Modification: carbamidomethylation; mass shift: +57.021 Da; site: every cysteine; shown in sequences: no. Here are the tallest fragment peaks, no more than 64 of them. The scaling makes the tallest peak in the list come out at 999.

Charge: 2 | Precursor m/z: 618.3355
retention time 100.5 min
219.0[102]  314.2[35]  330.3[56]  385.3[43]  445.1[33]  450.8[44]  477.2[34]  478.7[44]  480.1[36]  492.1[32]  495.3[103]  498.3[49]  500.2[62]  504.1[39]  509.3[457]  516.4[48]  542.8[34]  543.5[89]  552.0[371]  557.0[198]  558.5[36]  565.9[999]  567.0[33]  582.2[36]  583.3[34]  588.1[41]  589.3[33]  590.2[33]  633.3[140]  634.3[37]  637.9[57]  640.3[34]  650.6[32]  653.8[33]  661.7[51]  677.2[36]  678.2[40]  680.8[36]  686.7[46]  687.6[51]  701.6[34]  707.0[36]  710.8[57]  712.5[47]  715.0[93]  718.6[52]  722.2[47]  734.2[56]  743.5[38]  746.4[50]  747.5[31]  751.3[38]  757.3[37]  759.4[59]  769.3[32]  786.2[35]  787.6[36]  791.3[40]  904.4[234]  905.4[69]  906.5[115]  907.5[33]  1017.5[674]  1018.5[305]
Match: DDVFRTGLILS
Estimated probability: 99%
Modifications: none | Formula: C55H90N14O18 | Mass error: +0.6 ppm | Share of listed intensity explained: 66% | Cleavages seen: 8 of 10 | Neutral mass: 1234.656 Da | Stretches of unproven order: D1-V3
Annotation:
565.9 b10^2
1017.5 b9
509.3 b9^2
552.0 y10-H2O^2
1018.5 b9 M+1
904.4 b8
557.0 b10-H2O^2
633.3 b5
906.5 y8
219.0 y2
905.4 b8 M+1
759.4 y7
734.2 b6
791.3 b7
634.3 b5 M+1
314.2 y3-H2O
477.2 b4
907.5 y8 M+1

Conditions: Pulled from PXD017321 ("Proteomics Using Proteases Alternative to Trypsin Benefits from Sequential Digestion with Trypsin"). In terms of species, the sample is from Schizosaccharomyces pombe OY26. Tandem mass spectra were obtained on LTQ Orbitrap Elite by means of CID fragmentation. Low-resolution MS/MS; allow 0.5 m/z on fragment masses.